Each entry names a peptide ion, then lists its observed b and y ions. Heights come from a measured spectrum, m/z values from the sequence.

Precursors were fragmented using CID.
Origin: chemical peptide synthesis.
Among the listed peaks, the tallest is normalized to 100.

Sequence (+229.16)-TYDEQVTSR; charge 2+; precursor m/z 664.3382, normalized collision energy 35
(331.218 7) "b1" / (363.199 2) "y3"
(462.267 3) "y4" / (494.281 6) "b2"
(590.326 21) "y5" / (609.308 100) "b3"
(719.368 86) "y6" / (738.351 20) "b4"
(834.395 7) "y7" / (866.409 16) "b5"
(965.478 21) "b6" / (997.458 11) "y8"
(1066.525 7) "b7" / (1153.557 7) "b8"

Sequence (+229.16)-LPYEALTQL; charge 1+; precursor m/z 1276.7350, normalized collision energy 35
(440.307 1) "b2" / (603.370 10) "b3"
(674.372 1) "y6" / (732.413 51) "b4"
(803.450 78) "b5" / (916.534 100) "b6"
(934.488 42) "y8" / (1017.582 73) "b7"
(1145.640 86) "b8"

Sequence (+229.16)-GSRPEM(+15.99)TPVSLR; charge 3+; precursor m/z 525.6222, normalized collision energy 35
(175.119 17) "y1" / (265.666 13) "b3²⁺"
(286.182 30) "y5²⁺" / (288.203 3) "y2"
(314.192 4) "b4²⁺" / (336.706 3) "y6²⁺"
(374.224 4) "b2" / (375.235 15) "y3"
(378.714 79) "b5²⁺" / (452.231 2) "b6²⁺"
(474.303 13) "y4" / (502.755 41) "b7²⁺"
(530.325 1) "b3" / (551.282 2) "b8²⁺"
(571.356 100) "y5" / (600.816 27) "b9²⁺"
(601.322 15) "y10²⁺" / (627.378 2) "b4"
(644.332 27) "b10²⁺" / (644.838 28) "y11²⁺"
(672.404 24) "y6" / (700.874 39) "b11²⁺"
(756.420 16) "b5" / (819.439 15) "y7"
(903.456 1) "b6" / (1004.503 2) "b7"
(1045.535 2) "y9"

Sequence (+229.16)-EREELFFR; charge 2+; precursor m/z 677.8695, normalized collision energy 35
(322.187 10) "y2" / (356.195 4) "y5²⁺"
(359.213 32) "b1" / (387.203 5) "b4²⁺"
(443.745 6) "b5²⁺" / (469.256 8) "y3"
(498.767 53) "y7²⁺" / (515.314 37) "b2"
(517.279 15) "b6²⁺" / (582.340 100) "y4"
(590.814 47) "b7²⁺" / (644.357 29) "b3"
(711.382 40) "y5" / (773.399 72) "b4"
(840.425 33) "y6" / (886.483 5) "b5"
(996.526 22) "y7" / (1033.552 19) "b6"
(1180.620 57) "b7"

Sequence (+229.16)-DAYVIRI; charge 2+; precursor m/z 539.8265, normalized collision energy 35
(345.197 50) "b1" / (474.279 75) "b6²⁺"
(579.298 38) "b3" / (678.366 100) "b4"
(734.456 62) "y6" / (791.450 50) "b5"

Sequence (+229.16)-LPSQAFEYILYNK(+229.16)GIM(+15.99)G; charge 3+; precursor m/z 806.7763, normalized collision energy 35
(336.159 1) "y3" / (343.254 2) "b1"
(393.180 6) "y4" / (514.276 2) "y7²⁺"
(570.818 2) "y8²⁺" / (627.360 2) "y9²⁺"
(655.398 3) "b4" / (708.892 1) "y10²⁺"
(726.435 4) "b5" / (750.438 10) "y5"
(864.481 11) "y6" / (873.503 1) "b6"
(1002.546 5) "b7" / (1013.574 100) "b13²⁺"
(1027.544 9) "y7" / (1042.085 15) "b14²⁺"
(1098.627 46) "b15²⁺" / (1140.628 3) "y8"
(1165.609 4) "b8" / (1278.693 2) "b9"
(1391.777 1) "b10"

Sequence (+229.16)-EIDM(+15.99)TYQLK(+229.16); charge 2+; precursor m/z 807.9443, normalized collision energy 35
(359.213 18) "b1" / (376.276 23) "y1"
(472.297 13) "b2" / (489.360 17) "y2"
(587.324 100) "b3" / (617.418 11) "y3"
(734.359 7) "b4" / (780.482 14) "y4"
(835.407 4) "b5" / (881.529 10) "y5"
(998.470 6) "b6" / (1028.565 48) "y6"
(1126.529 11) "b7" / (1143.592 10) "y7"
(1239.613 13) "b8" / (1256.676 8) "y8"

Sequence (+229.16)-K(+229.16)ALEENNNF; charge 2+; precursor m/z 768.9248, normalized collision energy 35
(450.800 9) "b4²⁺" / (515.321 10) "b5²⁺"
(572.342 7) "b6²⁺" / (587.428 7) "b1"
(629.364 30) "b7²⁺" / (637.258 1) "y5"
(658.465 5) "b2" / (686.385 100) "b8²⁺"
(900.592 7) "b4" / (1029.635 5) "b5"
(1143.677 4) "b6" / (1257.720 2) "b7"

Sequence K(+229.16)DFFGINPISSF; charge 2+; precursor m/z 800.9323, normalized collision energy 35
(340.150 4) "y3" / (469.271 3) "b6²⁺"
(473.292 6) "b2" / (526.292 11) "b7²⁺"
(550.287 55) "y5" / (574.819 24) "b8²⁺"
(620.361 8) "b3" / (631.361 33) "b9²⁺"
(664.330 32) "y6" / (674.877 27) "b10²⁺"
(718.393 30) "b11²⁺" / (767.429 21) "b4"
(777.414 5) "y7" / (824.450 6) "b5"
(834.436 11) "y8" / (937.534 64) "b6"
(981.504 7) "y9" / (1051.577 100) "b7"
(1128.572 3) "y10" / (1261.714 13) "b9"